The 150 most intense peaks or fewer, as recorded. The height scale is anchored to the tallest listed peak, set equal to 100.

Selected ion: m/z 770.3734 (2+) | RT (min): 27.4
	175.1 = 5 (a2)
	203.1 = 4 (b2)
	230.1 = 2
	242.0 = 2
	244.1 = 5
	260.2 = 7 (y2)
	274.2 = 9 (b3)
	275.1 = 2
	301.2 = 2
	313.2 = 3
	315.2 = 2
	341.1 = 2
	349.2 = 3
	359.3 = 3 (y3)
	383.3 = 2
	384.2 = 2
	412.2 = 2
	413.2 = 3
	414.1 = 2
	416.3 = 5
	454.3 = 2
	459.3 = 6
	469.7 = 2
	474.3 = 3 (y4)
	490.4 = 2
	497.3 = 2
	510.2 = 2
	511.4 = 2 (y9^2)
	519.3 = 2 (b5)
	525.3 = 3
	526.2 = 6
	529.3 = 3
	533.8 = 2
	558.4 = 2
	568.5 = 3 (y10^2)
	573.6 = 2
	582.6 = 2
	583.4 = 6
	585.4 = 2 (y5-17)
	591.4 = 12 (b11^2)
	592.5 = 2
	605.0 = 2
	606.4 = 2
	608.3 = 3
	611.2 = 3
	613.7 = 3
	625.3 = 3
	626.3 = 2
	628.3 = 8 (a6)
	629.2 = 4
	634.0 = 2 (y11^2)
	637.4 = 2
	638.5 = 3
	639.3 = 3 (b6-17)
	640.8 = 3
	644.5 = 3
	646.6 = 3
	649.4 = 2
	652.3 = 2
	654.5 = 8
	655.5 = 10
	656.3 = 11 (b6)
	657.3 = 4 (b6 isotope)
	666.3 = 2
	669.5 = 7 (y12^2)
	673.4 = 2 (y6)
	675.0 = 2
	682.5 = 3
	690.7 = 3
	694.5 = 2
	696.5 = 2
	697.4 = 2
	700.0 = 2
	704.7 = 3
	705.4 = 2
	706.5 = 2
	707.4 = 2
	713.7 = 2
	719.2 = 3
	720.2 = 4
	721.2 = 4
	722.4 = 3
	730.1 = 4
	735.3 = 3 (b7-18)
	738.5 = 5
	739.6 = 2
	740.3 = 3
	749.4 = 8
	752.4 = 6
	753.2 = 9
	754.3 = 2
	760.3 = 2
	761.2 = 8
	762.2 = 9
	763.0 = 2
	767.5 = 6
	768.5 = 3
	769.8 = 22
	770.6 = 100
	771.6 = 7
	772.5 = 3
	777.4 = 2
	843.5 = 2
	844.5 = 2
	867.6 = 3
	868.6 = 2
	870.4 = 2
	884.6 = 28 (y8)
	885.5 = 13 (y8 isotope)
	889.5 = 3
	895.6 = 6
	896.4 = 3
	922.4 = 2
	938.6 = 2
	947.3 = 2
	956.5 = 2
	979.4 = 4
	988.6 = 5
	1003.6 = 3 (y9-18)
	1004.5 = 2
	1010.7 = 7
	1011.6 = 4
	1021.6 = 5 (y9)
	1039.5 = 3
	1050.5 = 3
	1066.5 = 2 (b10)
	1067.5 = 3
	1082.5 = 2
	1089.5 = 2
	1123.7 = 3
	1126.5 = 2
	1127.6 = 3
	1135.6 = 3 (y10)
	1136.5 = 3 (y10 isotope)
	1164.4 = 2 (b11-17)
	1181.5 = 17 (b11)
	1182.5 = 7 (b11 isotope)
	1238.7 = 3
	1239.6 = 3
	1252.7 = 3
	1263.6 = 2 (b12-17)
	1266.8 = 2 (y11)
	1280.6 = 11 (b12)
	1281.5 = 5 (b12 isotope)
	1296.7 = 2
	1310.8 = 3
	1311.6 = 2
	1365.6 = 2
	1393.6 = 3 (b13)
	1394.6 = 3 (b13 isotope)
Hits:
#1 MAAMNHPNAQDVIK: 99%
PTMs: none | Elemental formula: C64H106N20O20S2 | Monoisotopic mass: 1538.7334 Da | Precursor mass error: -0.7 ppm | Cleavages seen: 10 of 13 | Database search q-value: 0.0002 | Residues whose order the peaks leave open: M1-A2, P7-N8, A9-Q10

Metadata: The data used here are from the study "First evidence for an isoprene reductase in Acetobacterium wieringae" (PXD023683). The protease here was trypsin. Instrument = Orbitrap Fusion Lumos; fragmentation = HCD. MS2 resolution: low (0.5 m/z tolerance).